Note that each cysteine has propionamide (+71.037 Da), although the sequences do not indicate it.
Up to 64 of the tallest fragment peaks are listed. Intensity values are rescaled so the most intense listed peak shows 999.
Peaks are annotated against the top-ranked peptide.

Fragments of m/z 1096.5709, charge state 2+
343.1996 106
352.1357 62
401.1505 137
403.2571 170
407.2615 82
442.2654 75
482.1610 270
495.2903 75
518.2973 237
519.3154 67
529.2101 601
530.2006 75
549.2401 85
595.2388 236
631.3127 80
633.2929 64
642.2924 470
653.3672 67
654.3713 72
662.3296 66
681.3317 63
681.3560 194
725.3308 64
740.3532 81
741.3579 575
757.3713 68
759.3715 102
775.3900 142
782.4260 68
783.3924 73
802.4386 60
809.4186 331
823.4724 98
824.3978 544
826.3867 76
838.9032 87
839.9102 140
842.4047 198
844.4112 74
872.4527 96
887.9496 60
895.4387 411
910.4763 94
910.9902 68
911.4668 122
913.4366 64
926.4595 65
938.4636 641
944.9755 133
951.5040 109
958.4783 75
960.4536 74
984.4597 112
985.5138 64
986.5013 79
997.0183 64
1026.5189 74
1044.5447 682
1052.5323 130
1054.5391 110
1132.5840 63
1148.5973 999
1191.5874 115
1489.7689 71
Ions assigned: 403.2571 (y4), 1044.5447 (y9), 518.2973 (b4), 681.3560 (b5), 809.4186 (b6), 938.4636 (b7), 1148.5973 (b9), 1026.5189 (y9-H2O), 653.3672 (a5), 401.1505 (PCE internal), 442.2654 (QLVT internal), 529.2101 (PCEQ internal), 642.2924 (PCEQL internal), 741.3579 (PCEQLV internal)
Assignment: YLLQYQEPIPCEQLVTAL (0.90)
Monoisotopic mass: 2191.1235 Da; Mass error: +1.7 ppm; Matched intensity: 49%; Backbone bonds with an ion: 6 of 17; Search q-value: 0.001; Taxon: Homo sapiens; Observed mass: 2191.127 Da; Peptide ends: one end was not made by the enzyme; Order taken from the database: Y1-Q4, P8-I9, P10-L14, V15-L18

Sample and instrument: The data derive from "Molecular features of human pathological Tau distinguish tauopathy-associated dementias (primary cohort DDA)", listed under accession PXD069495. The sample analysed here came from Homo sapiens. Protein cleavage by trypsin. Spectra were acquired on timsTOF Pro.